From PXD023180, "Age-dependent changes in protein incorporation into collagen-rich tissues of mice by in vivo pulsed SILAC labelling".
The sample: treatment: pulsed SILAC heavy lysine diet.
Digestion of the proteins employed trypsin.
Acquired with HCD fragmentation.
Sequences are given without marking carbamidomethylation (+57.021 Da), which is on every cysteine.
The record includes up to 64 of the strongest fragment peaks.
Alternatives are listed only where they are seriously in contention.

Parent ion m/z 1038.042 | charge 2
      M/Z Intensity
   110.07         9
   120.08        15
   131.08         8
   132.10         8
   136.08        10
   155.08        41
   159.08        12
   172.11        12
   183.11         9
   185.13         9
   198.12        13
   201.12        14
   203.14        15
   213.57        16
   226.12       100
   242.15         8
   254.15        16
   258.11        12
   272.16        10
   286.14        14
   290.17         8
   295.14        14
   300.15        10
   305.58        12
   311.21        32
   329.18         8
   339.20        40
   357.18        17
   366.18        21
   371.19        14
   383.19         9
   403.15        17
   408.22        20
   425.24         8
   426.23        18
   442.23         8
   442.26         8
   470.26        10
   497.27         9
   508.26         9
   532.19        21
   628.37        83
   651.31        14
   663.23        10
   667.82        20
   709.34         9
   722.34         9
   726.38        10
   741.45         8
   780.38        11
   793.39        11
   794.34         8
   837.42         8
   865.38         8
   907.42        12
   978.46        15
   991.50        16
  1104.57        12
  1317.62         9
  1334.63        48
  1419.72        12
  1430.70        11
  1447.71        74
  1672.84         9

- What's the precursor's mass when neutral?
  That works out to 2074.069 Da: (m/z − 1.00728) × 2.

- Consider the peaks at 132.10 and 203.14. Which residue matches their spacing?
  The residue mass of alanine (A) is 71.04, which matches the gap of 71.04.

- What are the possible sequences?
  1. VADALANAAGHLDDLPGALSAL (99%)

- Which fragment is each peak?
  132.10 [y1] | 203.14 [y2] | 290.17 [y3] | 628.37 [y7] | 741.45 [y8] | 286.14 [b3] | 357.18 [b4] | 470.26 [b5] | 726.38 [b8] | 991.50 [b11] | 1104.57 [b12] | 1334.63 [b14] | 667.82 [b14²⁺] | 1447.71 [b15] | 1672.84 [b18] | 185.13 [y2-H2O] | 272.16 [y3-H2O] | 837.42 [b10-NH3] | 1317.62 [b14-NH3] | 1430.70 [b15-NH3] | 329.18 [a4] | 442.26 [a5] | 1419.72 [a15] | 226.12 [internal PGA] | 242.15 [internal GAL] | 258.11 [internal ADA] | 300.15 [internal DAL] | 339.20 [internal LPGA] | 366.18 [internal HLD] | 371.19 [internal ADAL] | 383.19 [internal DLPG] | 426.23 [internal PGALS] | 497.27 [internal PGALSA] | 110.07 [imm. H]

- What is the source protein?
  Alpha globin 1 (Hba-a1, Q91VB8), residues 63 to 84; number of other genes with the same peptide: 5.

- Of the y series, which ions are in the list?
  y1, y2, y3, y7 and y8.

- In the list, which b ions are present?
  b3, b4, b5, b8, b11, b12, b14, b15 and b18.

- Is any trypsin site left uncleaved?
  No.